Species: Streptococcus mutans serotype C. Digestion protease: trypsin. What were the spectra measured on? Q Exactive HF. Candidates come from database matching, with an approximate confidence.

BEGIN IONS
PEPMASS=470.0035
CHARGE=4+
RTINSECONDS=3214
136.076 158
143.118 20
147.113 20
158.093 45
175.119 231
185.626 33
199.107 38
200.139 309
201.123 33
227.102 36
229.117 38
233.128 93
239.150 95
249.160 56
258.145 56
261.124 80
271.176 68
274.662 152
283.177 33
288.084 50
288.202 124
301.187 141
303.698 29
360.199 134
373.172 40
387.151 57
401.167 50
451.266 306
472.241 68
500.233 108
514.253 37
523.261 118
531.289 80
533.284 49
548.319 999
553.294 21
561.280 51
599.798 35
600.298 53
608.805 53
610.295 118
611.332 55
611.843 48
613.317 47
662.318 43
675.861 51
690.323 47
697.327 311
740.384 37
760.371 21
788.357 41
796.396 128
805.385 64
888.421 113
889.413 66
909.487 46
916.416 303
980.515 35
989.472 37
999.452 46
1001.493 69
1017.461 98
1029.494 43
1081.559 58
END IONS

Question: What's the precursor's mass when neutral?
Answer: Evaluating 4 × (m/z − 1.00728) gives 1875.985 Da.

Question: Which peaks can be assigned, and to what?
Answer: 175.119: y1 | 288.202: y2 | 451.266: y3 | 548.319: y4 | 274.662: y4++ | 675.861: y10++ | 740.384: y11++ | 200.139: b2 | 301.187: b3 | 608.805: b10++ | 158.093: y1-NH3 | 271.176: y2-NH3 | 531.289: y4-NH3 | 283.177: b3-H2O | 599.798: b10-H2O++ | 199.107: TP internal | 227.102: PE internal | 233.128: PY-CO internal | 261.124: PY internal | 561.280: FREQ internal | 788.357: PEEFRE internal | 136.076: Y immonium

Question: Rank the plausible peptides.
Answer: AKTPEEFREQLPYIR (0.99)

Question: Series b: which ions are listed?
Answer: b2, b3 and b10.

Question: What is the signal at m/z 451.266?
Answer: m/z 451.266: y3, the last 3 residues (YIR), charge 1+.

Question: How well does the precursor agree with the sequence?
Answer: m/z (calc) = 470.0034; error = +0.3 ppm.